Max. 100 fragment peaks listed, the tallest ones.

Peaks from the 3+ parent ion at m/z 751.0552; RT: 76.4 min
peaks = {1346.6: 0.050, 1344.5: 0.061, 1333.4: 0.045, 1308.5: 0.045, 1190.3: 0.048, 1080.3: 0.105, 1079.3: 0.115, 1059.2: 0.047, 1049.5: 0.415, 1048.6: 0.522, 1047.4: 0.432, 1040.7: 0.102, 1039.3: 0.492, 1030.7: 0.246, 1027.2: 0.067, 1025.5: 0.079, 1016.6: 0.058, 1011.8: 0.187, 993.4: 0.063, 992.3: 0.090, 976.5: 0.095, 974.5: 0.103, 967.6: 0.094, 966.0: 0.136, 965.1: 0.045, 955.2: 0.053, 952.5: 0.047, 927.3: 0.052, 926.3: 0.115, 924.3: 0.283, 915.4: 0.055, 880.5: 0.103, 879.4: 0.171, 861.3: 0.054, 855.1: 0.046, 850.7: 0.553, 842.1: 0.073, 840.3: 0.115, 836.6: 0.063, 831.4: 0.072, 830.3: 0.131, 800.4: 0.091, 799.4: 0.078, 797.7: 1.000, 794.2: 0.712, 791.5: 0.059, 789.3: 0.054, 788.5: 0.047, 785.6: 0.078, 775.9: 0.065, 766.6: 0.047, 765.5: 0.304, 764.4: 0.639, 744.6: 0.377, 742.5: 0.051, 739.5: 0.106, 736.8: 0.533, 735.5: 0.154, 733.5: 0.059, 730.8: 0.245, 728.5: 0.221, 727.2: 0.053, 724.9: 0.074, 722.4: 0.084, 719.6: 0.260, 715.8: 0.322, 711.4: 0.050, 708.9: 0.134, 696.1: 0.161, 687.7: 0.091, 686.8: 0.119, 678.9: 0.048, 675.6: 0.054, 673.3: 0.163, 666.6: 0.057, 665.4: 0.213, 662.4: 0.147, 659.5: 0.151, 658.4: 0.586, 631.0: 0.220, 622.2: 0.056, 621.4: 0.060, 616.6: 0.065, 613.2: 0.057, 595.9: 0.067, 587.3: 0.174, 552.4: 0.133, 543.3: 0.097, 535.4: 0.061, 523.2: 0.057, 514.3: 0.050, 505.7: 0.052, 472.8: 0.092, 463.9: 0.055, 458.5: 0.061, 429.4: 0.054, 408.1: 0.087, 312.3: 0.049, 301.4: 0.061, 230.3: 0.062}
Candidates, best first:
- [TMT6plex]-AQNDRETQSLDVIFTER 99%
Chemical formula: C92[13C]4H156N27[15N]O34 | Theoretical neutral mass: 2250.1443 Da | Mass error: -0.2 ppm | Intensity explained: 46% | Cleavages seen: 12 of 16 | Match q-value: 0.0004 | Species: Homo sapiens | Neutral mass: 2250.144 Da | Order not shown by the fragments: E6-Q8, S9-L10, T15-E16
Ions assigned:
- 301.4: b1
- 408.1: b5 2+
- 429.4: b2
- 543.3: b3
- 552.4: y4
- 587.3: b8 2+
- 658.4: b4
- 659.5: b4 iso1
- 665.4: y5
- 666.6: y5 iso1
- 686.8: b10 2+
- 719.6: y12 2+
- 735.5: b11-H2O 2+
- 744.6: b11 2+
- 764.4: y6
- 765.5: y6 iso1
- 794.2: b12 2+
- 797.7: y13 2+
- 850.7: b13 2+
- 855.1: y14 2+
- 879.4: y7
- 880.5: y7 iso1
- 924.3: b14 2+
- 974.5: b15 2+ or y8-H2O
- 1039.3: b16 2+

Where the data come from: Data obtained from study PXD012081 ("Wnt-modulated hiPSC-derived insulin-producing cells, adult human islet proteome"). The origin of the sample is Homo sapiens. Conditions of this sample: run type: fraction series; material: hiPSC-derived pancreatic endocrine cells and adult pancreatic islets (mixed in TMT pool); extract: basic pH reversed-phase peptide fraction. Enzyme: trypsin. Instrument: Orbitrap Fusion; fragmentation: CID. Fragments were measured at unit resolution, so match them within 0.5 m/z.